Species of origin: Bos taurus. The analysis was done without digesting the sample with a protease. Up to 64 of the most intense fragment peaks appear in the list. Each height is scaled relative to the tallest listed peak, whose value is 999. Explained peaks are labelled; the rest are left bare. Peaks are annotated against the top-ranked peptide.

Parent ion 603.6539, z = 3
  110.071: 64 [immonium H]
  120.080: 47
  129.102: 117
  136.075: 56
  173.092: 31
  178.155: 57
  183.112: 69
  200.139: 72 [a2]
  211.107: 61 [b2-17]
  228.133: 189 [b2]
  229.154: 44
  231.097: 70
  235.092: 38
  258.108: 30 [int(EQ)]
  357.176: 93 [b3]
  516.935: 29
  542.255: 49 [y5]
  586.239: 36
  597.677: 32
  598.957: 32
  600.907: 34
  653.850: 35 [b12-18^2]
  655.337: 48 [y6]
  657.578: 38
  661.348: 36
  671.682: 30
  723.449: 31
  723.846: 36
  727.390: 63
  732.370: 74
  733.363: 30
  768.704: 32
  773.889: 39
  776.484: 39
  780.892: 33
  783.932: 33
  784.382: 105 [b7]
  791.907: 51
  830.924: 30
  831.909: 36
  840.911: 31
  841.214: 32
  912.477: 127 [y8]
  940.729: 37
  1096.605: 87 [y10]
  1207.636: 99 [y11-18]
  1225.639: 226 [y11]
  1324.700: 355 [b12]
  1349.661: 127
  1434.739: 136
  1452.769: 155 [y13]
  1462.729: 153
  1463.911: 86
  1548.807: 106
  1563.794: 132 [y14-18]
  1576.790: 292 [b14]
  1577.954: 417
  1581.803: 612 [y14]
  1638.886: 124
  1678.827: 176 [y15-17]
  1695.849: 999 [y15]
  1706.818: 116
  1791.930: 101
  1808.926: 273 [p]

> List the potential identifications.
LNEQVEAIKELGDHIT
Reliability: 0.99
Other contenders: none found

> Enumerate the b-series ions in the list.
b2, b3, b7, b12 and b14.